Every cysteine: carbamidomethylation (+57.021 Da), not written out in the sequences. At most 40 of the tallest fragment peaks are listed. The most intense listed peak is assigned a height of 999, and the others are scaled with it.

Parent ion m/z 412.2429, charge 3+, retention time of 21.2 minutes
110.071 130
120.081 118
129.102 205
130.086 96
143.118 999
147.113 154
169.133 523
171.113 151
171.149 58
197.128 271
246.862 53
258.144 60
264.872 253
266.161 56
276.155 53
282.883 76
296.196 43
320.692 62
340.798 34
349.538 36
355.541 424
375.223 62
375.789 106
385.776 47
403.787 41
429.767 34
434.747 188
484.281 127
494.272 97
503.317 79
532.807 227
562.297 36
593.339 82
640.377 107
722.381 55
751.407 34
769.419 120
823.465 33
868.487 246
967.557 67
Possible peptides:
* GIPVVEHKVEK [0.99]
Mods: none | Formula: C56H95N15O16 | Monoisotopic mass: 1233.7081 Da | Mass error: -1.0 ppm | Matched intensity: 82% | Stretches of unproven order: G1-I2
Fragment assignments:
110.071 130 imm H
120.081 118 none
129.102 205 y1-H2O
130.086 96 y1-NH3
143.118 999 a2
147.113 154 y1
169.133 523 internal-PV-CO
171.113 151 b2
171.149 58 none
197.128 271 internal-PV
246.862 53 none
258.144 60 y2-H2O
264.872 253 none
266.161 56 internal-HK
276.155 53 y2
282.883 76 none
296.196 43 internal-PVV
320.692 62 y5++
340.798 34 none
349.538 36 none
355.541 424 y9+++
375.223 62 y3
375.789 106 none
385.776 47 none
403.787 41 none
429.767 34 none
434.747 188 y7++
484.281 127 y8++
494.272 97 internal-VEHK
503.317 79 y4
532.807 227 y9++
562.297 36 internal-PVVEH
593.339 82 none
640.377 107 y5
722.381 55 none
751.407 34 y6-H2O
769.419 120 y6
823.465 33 none
868.487 246 y7
967.557 67 y8

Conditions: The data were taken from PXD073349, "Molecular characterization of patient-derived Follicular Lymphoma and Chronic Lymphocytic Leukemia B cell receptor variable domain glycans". The sample comes from Homo sapiens. Sample conditions: material: B cell receptor immunoglobulin (gel band); isotype: IgG. Digestion protease: trypsin. Instrument of acquisition: Orbitrap Exploris 480.